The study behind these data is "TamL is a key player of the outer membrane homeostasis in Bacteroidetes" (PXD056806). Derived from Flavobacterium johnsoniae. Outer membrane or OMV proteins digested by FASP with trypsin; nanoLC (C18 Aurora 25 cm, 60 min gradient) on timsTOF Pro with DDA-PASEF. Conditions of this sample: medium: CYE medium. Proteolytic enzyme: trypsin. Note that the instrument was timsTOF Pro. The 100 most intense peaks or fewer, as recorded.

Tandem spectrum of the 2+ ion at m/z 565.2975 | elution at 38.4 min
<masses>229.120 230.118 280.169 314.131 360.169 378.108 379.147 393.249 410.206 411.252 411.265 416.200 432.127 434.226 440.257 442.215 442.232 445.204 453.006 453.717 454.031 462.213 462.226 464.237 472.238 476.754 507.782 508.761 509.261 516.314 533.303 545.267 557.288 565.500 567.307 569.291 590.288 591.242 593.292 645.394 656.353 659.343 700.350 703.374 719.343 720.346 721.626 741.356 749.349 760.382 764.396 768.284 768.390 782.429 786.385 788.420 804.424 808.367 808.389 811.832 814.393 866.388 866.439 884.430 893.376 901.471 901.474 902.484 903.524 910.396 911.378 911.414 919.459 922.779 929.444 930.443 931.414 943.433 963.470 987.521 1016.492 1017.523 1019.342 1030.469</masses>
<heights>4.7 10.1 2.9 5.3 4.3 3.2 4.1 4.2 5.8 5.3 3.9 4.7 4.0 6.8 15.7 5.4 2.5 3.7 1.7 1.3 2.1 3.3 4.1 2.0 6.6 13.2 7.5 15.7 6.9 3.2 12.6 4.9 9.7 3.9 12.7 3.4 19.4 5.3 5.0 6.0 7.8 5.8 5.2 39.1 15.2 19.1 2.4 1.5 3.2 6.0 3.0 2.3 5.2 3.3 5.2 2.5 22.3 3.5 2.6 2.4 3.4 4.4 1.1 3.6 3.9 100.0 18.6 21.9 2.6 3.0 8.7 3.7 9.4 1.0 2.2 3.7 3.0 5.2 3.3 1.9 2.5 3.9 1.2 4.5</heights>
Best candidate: DIPTLQETGR (0.99)
Mods: none
Theoretical neutral mass: 1128.5775 Da
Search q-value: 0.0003
Protein match: Inosine-5'-monophosphate dehydrogenase (guaB, A0A1M7C5P0)
Taxon: Flavobacterium johnsoniae
Neutral mass: 1128.580 Da
Order taken from the database: E7-R10
Explained peaks:
m/z 229.120: b2
m/z 442.232: y8-18^2+
m/z 445.204: y4-17
m/z 462.226: y4
m/z 472.238: internal TLQE
m/z 507.782: y9^2+
m/z 569.291: internal PTLQE
m/z 590.288: y5
m/z 703.374: y6
m/z 804.424: y7
m/z 901.474: y8